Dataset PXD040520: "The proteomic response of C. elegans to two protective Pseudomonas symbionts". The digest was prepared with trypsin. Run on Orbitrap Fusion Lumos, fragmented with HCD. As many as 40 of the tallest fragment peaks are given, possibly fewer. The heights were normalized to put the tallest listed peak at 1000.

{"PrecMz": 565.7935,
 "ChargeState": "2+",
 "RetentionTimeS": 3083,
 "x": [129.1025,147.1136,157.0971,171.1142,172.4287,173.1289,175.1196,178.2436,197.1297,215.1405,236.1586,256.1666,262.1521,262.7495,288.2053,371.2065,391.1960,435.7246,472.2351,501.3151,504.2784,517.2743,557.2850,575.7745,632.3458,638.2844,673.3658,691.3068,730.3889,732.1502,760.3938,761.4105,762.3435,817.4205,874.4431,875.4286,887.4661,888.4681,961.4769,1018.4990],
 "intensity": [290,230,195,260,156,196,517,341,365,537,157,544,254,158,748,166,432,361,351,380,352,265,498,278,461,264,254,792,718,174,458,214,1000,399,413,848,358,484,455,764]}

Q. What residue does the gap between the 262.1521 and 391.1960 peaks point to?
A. The gap is 129.0439, which matches glutamate (E), residue mass 129.0426.

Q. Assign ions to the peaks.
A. y_1 +R = 175.1196, y_2 +S = 262.1521, y_3 +E = 391.1960, y_6 +GNE = 691.3068, y_7 +A = 762.3435, y_8 +L = 875.4286, b_2 +GV = 157.0971, b_3 +V = 256.1666, a_2 = 129.1025, parent-NH3 2+ = 557.2850

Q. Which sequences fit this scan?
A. {"GVVLAGNEESR": 0.99}

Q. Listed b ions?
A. b2 and b3.

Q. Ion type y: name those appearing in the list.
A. y1, y2, y3, y6, y7 and y8.

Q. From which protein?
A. Aldehyde dehydrogenase (alh-5, O44555), residues 303 to 313.

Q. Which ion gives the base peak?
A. Identity of m/z 762.3435: y_7 - the last 7 residues (AGNEESR), charge 1+.